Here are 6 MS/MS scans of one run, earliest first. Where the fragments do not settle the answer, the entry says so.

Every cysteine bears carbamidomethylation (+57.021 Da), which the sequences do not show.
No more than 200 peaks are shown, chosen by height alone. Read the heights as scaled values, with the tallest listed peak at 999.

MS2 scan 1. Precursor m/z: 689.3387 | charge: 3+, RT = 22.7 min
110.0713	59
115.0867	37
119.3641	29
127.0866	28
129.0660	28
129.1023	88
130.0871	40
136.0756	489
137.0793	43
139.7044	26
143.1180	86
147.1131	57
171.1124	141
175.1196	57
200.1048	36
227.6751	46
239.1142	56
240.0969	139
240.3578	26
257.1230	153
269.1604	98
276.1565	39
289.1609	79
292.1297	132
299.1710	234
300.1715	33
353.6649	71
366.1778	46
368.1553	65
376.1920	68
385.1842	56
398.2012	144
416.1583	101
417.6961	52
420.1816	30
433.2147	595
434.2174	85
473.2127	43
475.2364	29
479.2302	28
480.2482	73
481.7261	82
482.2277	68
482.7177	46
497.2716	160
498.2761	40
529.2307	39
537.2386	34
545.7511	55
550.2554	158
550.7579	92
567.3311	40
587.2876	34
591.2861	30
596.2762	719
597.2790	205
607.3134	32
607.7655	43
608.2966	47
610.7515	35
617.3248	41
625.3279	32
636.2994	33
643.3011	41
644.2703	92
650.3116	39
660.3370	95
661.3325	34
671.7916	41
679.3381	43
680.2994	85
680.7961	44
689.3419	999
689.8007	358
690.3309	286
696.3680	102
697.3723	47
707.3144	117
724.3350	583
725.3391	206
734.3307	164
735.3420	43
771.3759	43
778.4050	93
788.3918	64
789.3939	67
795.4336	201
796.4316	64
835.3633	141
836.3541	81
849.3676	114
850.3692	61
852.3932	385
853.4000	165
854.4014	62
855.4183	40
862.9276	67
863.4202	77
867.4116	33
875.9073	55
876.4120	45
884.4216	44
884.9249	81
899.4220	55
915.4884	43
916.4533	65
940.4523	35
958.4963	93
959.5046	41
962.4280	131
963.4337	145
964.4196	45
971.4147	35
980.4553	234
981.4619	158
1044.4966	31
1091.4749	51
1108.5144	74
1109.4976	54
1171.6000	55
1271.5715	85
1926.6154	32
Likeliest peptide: VAQPK(+43.01)EVYQQQQYGSGGR [very likely]
Backbone bonds with an ion: 13 of 17
Protein match: Heterogeneous nuclear ribonucleoprotein A/B (HNRNPAB, Q99729)
Peaks accounted for: 136.08 -> imm Y | 137.08 -> imm Y isotope | 143.12 -> a2 | 171.11 -> b2 | 175.12 -> y1 | 257.12 -> int. QQ | 269.16 -> int. PK(+43.01) | 289.16 -> y3 | 292.13 -> int. YQ | 299.17 -> b3 | 300.17 -> b3 isotope | 353.66 -> y7-H2O++ | 376.19 -> y4 | 385.18 -> int. QQQ | 398.20 -> int. PK(+43.01)E | 417.70 -> y8-H2O++ | 433.21 -> y5 | 434.22 -> y5 isotope | 481.73 -> y9-H2O++ | 482.23 -> y9-H2O++ isotope | 497.27 -> int. PK(+43.01)EV | 498.28 -> int. PK(+43.01)EV isotope | 545.75 -> y10-H2O++ | 596.28 -> y6 | 597.28 -> y6 isotope | 660.34 -> int. PK(+43.01)EVY | 679.34 -> b6-NH3 | 689.34 -> parent+++ | 696.37 -> b6 | 697.37 -> b6 isotope | 707.31 -> y7-NH3 | 724.34 -> y7 | 725.34 -> y7 isotope | 778.41 -> b7-NH3 | 788.39 -> int. PK(+43.01)EVYQ | 795.43 -> b7 | 796.43 -> b7 isotope | 835.36 -> y8-NH3 | 852.39 -> y8 | 853.40 -> y8 isotope | 854.40 -> y8 2nd isotope | 875.91 -> y15-NH3++ | 876.41 -> y15-NH3++ isotope | 884.42 -> y15++ | 884.92 -> y15++ isotope | 958.50 -> b8 | 959.50 -> b8 isotope | 963.43 -> y9-NH3 | 980.46 -> y9 | 981.46 -> y9 isotope | 1091.47 -> y10-NH3 | 1108.51 -> y10 | 1271.57 -> y11

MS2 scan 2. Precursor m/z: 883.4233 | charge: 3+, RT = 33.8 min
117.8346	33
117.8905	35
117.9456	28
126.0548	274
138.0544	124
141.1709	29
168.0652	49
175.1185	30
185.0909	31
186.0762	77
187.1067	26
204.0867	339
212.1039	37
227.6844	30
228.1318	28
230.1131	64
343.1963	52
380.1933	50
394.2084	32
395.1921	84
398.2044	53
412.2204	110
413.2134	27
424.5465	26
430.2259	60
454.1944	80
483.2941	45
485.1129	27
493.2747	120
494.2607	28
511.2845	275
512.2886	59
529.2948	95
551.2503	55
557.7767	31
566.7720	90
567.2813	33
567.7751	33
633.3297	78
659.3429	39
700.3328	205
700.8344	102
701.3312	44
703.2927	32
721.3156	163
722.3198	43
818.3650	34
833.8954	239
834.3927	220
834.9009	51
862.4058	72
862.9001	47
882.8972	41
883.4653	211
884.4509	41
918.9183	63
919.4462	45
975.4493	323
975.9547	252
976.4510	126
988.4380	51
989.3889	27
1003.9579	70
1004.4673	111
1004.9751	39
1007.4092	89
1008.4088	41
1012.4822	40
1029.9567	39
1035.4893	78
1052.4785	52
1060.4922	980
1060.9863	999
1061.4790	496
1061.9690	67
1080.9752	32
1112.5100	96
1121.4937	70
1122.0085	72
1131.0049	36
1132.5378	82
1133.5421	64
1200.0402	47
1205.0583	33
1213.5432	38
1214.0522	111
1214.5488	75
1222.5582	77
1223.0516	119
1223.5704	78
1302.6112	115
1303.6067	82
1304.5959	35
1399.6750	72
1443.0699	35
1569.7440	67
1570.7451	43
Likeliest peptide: QTISVP(+15.99)GP(+15.99)P(+15.99)GPP(+15.99)GPP(+15.99)GPP(+15.99)GTMGASSGVR [toss-up]; else QTISVP(+15.99)GP(+15.99)P(+15.99)GPP(+15.99)GPP(+15.99)GPPGTM(+15.99)GASSGVR [long shot]
The fragments leave the site open.
Peaks accounted for for the first candidate: 175.12 -> y1 | 187.11 -> int. SV | 212.10 -> b2-H2O | 230.11 -> b2 | 343.20 -> b3 | 412.22 -> b4-H2O | 430.23 -> b4 | 454.19 -> int. P(+15.99)GP(+15.99)P(+15.99)G | 511.28 -> b5-H2O | 512.29 -> b5-H2O isotope | 529.29 -> b5 | 557.78 -> y12-H2O++ | 566.77 -> y12++ | 633.33 -> y7 | 700.33 -> y15++ | 700.83 -> y15++ isotope | 701.33 -> y15++ 2nd isotope | 833.90 -> y18++ | 834.39 -> y18++ isotope | 834.90 -> y18++ 2nd isotope | 862.41 -> y19++ | 862.90 -> y19++ isotope | 918.92 -> y20++ | 975.45 -> y21++ | 975.95 -> y21++ isotope | 976.45 -> y21++ 2nd isotope | 1003.96 -> y22++ | 1004.47 -> y22++ isotope | 1004.98 -> y22++ 2nd isotope | 1035.49 -> y11 | 1060.49 -> y23++ | 1060.99 -> y23++ isotope | 1061.48 -> y23++ 2nd isotope | 1132.54 -> y12 | 1133.54 -> y12 isotope | 1302.61 -> y14 | 1303.61 -> y14 isotope | 1399.68 -> y15 | 1569.74 -> y17 | 1570.75 -> y17 isotope

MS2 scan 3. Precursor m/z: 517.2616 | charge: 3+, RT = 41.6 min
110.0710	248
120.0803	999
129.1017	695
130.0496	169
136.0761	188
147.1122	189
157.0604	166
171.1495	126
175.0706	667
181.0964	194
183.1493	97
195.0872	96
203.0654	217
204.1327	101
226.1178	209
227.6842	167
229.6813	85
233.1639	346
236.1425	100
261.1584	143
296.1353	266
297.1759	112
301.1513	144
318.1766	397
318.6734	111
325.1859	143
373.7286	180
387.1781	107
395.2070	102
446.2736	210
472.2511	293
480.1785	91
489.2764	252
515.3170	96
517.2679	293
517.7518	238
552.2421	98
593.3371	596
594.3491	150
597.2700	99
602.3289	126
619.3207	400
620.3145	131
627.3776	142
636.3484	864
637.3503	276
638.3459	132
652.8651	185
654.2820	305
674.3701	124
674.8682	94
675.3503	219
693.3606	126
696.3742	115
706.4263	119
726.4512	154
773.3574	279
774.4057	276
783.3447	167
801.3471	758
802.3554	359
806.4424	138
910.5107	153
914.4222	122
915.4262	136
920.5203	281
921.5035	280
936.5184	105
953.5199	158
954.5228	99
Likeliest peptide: DSTGHVGFIFK(+43.01)NGK [very likely]
Backbone bonds with an ion: 9 of 13
Protein match: Syntenin-1 (SDCBP, O00560)
Peaks accounted for: 110.07 -> imm H | 120.08 -> imm F | 129.10 -> y1-H2O | 147.11 -> y1 | 175.07 -> a2 | 195.09 -> int. GH | 203.07 -> b2 | 204.13 -> y2 | 233.16 -> int. FI-CO | 261.16 -> int. FI | 296.14 -> int. TGH | 301.15 -> y3-NH3 | 318.18 -> y3 | 318.67 -> y5++ | 472.25 -> y4-NH3 | 480.18 -> b5-H2O | 489.28 -> y4 | 597.27 -> b6 | 619.32 -> y5-NH3 | 636.35 -> y5 | 637.35 -> y5 isotope | 654.28 -> b7 | 674.37 -> y12++ | 674.87 -> y12++ isotope | 773.36 -> a8 | 783.34 -> b8-H2O | 801.35 -> b8 | 802.36 -> b8 isotope | 914.42 -> b9 | 915.43 -> b9 isotope | 953.52 -> y8 | 954.52 -> y8 isotope

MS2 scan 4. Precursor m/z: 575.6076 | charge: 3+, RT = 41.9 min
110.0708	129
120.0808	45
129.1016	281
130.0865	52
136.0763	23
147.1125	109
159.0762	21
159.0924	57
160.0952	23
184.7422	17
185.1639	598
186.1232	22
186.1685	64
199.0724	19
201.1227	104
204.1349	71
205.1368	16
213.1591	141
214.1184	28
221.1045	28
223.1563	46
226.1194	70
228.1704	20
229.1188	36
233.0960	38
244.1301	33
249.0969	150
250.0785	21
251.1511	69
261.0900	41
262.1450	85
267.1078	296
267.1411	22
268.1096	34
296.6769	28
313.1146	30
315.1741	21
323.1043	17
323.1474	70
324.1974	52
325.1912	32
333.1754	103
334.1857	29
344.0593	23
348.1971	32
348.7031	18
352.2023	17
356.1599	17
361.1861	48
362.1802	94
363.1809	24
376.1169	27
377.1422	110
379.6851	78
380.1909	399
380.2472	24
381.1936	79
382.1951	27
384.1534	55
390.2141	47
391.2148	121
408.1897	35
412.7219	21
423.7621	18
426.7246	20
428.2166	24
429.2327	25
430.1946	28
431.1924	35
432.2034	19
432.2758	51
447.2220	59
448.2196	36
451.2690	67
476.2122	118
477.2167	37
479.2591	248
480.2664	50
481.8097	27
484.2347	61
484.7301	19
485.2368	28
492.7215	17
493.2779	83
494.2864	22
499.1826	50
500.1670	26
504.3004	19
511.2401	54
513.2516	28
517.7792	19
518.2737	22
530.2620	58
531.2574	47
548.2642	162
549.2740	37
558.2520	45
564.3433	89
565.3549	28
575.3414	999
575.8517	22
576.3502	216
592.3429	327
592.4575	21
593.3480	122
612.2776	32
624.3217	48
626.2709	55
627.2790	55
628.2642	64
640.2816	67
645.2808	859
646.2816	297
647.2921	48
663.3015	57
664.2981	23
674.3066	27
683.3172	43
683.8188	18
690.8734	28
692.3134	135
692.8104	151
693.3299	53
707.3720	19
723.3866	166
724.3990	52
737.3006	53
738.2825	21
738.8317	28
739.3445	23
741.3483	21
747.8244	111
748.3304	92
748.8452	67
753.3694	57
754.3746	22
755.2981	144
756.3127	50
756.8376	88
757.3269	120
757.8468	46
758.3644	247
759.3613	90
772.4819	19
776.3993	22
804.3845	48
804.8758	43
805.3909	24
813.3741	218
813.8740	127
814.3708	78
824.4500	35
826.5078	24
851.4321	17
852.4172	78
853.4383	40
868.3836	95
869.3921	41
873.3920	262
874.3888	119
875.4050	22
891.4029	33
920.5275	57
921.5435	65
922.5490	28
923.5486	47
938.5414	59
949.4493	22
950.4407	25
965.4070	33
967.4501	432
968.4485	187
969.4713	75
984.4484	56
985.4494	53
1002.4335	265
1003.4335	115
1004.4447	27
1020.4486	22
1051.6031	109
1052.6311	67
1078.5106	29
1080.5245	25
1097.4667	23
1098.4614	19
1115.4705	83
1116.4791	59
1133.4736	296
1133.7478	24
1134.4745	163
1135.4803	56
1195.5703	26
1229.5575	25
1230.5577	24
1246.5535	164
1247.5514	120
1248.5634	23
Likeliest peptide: no reliable match

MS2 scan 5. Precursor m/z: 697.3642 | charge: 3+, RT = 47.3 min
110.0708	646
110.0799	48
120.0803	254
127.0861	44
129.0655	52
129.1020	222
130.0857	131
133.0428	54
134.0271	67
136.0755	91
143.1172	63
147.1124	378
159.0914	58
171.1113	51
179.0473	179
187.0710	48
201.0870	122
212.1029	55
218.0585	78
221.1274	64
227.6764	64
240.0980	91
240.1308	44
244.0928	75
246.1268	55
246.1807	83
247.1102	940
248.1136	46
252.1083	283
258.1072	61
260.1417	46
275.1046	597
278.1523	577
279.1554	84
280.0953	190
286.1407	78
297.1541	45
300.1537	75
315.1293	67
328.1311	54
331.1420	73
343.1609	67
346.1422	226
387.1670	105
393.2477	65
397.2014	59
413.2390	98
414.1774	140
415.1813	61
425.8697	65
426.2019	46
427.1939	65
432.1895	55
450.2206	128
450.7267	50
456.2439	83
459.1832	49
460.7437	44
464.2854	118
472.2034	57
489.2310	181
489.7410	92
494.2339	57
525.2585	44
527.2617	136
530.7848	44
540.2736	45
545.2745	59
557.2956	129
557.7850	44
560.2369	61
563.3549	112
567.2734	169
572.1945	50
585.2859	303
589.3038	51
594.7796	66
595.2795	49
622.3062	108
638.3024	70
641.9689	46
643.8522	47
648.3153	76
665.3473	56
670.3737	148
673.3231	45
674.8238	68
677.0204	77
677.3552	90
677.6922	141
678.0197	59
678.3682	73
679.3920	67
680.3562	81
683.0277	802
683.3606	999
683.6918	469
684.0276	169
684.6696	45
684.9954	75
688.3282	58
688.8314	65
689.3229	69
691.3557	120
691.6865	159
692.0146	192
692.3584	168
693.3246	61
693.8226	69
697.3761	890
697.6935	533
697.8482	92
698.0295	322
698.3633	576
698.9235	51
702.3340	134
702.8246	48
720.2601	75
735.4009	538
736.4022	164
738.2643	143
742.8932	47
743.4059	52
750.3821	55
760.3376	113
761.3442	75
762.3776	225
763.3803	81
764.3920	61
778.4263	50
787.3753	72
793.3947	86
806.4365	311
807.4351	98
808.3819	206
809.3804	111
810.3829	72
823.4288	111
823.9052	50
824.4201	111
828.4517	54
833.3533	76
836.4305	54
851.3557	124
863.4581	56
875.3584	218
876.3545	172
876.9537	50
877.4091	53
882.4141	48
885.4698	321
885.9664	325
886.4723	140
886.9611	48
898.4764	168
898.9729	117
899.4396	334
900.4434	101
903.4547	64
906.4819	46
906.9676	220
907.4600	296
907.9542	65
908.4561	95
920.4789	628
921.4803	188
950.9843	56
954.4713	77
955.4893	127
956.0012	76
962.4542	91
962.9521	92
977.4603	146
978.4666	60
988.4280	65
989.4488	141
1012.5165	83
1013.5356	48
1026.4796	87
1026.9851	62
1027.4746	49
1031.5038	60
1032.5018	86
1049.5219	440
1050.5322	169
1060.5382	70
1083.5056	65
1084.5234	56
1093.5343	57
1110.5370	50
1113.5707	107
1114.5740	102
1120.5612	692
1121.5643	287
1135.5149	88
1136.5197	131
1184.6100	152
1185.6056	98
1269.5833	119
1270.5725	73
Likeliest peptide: HNLEK(+43.01)QIATLHAQVADMK [likely]
Peaks accounted for: 110.07 -> imm H | 129.10 -> y1-H2O | 130.09 -> y1-NH3 | 147.11 -> y1 | 252.11 -> b2 | 260.14 -> y2-H2O | 278.15 -> y2 | 279.16 -> y2 isotope | 286.14 -> int. VAD | 397.20 -> b6++ | 450.22 -> y8++ | 450.73 -> y8++ isotope | 494.23 -> b4 | 530.78 -> b9-H2O++ | 545.27 -> y5-H2O | 557.30 -> y10++ | 648.32 -> b5-NH3 | 673.32 -> y6-H2O | 762.38 -> y7 | 763.38 -> y7 isotope | 793.39 -> b6 | 863.46 -> y15++ | 882.41 -> y8-NH3 | 899.44 -> y8 | 900.44 -> y8 isotope | 906.48 -> b7 | 906.97 -> b16++ | 1012.52 -> y9 | 1060.54 -> b9-H2O | 1113.57 -> y10 | 1114.57 -> y10 isotope | 1184.61 -> y11 | 1185.61 -> y11 isotope

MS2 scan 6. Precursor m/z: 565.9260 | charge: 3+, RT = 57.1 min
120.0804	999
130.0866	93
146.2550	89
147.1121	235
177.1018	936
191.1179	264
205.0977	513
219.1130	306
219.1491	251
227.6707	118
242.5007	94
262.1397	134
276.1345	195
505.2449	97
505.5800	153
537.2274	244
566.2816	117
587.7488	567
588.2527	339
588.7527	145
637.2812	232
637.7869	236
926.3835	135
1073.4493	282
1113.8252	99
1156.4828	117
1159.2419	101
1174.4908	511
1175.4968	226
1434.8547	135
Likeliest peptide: GFAFVTFDDHDT(-18.01)VDK [long shot]; else GFAFVTFD(-18.01)DHDTVDK [long shot]; else GFAFVTFDD(-18.01)HDTVDK [long shot]; else GFAFVTFDDHD(-18.01)TVDK [long shot]
The fragments leave the site open.
Protein match: Heterogeneous nuclear ribonucleoprotein A3 (HNRNPA3, P51991)
Peaks accounted for for the first candidate: 120.08 -> imm F | 130.09 -> y1-NH3 | 147.11 -> y1 | 177.10 -> a2 | 191.12 -> int. FA-CO | 205.10 -> b2 | 219.11 -> int. FA | 262.14 -> y2 | 276.13 -> b3 | 537.23 -> y9++ | 587.75 -> y10++ | 588.25 -> y10++ isotope | 588.75 -> y10++ 2nd isotope | 637.28 -> y11++ | 637.79 -> y11++ isotope | 926.38 -> y8 | 1073.45 -> y9 | 1156.48 -> y10-H2O | 1174.49 -> y10 | 1175.50 -> y10 isotope

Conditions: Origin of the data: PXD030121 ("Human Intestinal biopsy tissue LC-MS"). The origin of the sample is Homo sapiens. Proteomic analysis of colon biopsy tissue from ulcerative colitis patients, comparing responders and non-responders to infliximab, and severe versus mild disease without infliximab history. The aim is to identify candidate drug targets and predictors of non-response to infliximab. The digest was prepared with trypsin. Instrument: Orbitrap Exploris 480, HCD.